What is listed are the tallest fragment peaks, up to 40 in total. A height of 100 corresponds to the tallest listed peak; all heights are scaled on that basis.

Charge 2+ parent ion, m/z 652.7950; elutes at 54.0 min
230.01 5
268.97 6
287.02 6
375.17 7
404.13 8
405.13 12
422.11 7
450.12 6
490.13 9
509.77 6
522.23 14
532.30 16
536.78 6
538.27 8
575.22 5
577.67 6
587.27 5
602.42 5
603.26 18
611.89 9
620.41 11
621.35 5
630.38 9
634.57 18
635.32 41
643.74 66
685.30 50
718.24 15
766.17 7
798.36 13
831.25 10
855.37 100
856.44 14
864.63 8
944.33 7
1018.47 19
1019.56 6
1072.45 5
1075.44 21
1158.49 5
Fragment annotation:
  375.17 y3 +LDK
  522.23 y4 +M[Oxidation]
  685.30 y5 +Y
  798.36 y6 +L
  855.37 y7 +G
  1018.47 y8 +Y
  509.77 y8^2
  1075.44 y9 +G
  538.27 y9^2
  230.01 b2 +DN
  287.02 b3 +G
  450.12 b4 +Y
  620.41 b6 +GL
  1158.49 b10
  268.97 b3-18
  490.13 b5-17
  603.26 b6-17
  766.17 b7-17
  422.11 a4
  643.74 p-18^2
  621.35 b6 13C
  856.44 y7 13C
  1019.56 y8 13C
Likeliest peptide: DNGYGLYM[Oxidation]LDK
Match probability: 0.99
Calculated mass: 1303.5755 Da
Precursor error: -0.0 ppm
Cleavages seen: 8 of 10
Neutral mass: 1303.575 Da

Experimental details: The protein sample was treated with trypsin for digestion. Setup: LTQ Orbitrap Velos, CID. MS2 resolution: low (0.5 m/z tolerance).